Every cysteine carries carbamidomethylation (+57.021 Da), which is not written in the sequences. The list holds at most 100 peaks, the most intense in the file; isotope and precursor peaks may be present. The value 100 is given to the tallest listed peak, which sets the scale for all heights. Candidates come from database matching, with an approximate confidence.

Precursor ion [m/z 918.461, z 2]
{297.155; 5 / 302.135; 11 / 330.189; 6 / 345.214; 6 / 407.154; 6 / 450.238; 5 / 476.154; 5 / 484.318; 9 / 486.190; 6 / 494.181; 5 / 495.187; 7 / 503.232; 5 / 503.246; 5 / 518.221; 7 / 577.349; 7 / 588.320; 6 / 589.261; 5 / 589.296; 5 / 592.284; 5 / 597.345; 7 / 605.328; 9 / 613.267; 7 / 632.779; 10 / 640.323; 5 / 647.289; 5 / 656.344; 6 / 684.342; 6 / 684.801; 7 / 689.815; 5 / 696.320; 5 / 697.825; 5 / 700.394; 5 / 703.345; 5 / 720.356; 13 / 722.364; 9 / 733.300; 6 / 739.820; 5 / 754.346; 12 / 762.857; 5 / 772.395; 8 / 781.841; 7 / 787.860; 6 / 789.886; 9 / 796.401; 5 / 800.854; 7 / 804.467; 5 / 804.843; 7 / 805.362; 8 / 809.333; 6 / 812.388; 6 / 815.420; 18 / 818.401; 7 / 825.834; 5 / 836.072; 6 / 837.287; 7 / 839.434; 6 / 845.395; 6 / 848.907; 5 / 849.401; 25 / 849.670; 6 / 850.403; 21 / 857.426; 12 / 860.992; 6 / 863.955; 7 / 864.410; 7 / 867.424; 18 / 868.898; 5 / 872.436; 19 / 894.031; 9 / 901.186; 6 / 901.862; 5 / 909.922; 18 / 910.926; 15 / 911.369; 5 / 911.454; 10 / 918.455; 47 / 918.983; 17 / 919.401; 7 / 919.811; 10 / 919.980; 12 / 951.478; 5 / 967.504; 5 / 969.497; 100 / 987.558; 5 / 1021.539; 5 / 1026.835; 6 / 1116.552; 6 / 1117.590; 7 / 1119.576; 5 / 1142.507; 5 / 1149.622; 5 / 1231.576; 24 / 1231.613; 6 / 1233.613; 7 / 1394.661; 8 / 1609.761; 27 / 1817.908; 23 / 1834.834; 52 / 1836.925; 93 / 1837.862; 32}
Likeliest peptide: LLSQYDFPGDDTPIVR
Estimated probability: 99%
Other possibilities: none
PTMs: none; Chemical formula: C83H126N20O27; Calculated mass: 1834.9101 Da; Intensity explained: 32%; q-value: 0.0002; Protein match: Elongation factor Tu (tufA, P0A6N3); Location: 157-172; Taxon: Escherichia coli; Order taken from the database: S3-Q4, D11-T12, P13-R16
Annotated peaks:
407.154,internal-QYD
484.318,y4
605.328,b5
697.825,y12²⁺
700.394,y6
720.356,b6
805.362,y14²⁺
815.420,y7
849.401,b7-H2O
850.403,b7-H2O+i
867.424,b7
872.436,y8
918.455,precursor²⁺
951.478,y9-H2O
969.497,y9
1116.552,y10
1231.613,y11
1394.661,y12
1609.761,y14

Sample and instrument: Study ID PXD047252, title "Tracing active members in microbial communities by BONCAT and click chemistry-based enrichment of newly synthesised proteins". Organisms in this study: Saccharomyces cerevisiae and Escherichia coli str. K-12 substr. W3110. Recorded for this sample: extract: newly synthesised protein eluate (amino acid-blocked streptavidin beads). The peptides come from proteins digested with trypsin. For these measurements the instrument was Bruker Daltonics timsTOF series.